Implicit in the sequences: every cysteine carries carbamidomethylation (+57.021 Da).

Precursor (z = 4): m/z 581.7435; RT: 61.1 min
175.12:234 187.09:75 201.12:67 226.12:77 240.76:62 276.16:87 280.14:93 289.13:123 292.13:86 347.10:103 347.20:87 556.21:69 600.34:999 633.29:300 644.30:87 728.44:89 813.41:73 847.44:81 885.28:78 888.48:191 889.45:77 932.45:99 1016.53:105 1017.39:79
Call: YQSCCADYMEQCKPQVTR (good, 90%)
Molecular formula: C94H146N28O33S4 | Calculated mass: 2322.9490 Da | Precursor mass error: -1.8 ppm | Matched intensity: 60% | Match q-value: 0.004 | Observed mass: 2322.945 Da | Termini: one end was not made by the enzyme | Order not shown by the fragments: Y1-Q2, S3-D7, Y8-E10, Q11-C12, P14-V16
Labelled peaks: 175.12 = y1 | 201.12 = int(VT) | 226.12 = int(PQ) | 276.16 = y2 | 289.13 = int(CK) | 292.13 = b2 | 347.10 = int(CAD) | 600.34 = y5 | 728.44 = y6 | 885.28 = b7 | 1016.53 = y8

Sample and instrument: Proteins were digested with trypsin. The peptides were measured on Q Exactive Plus.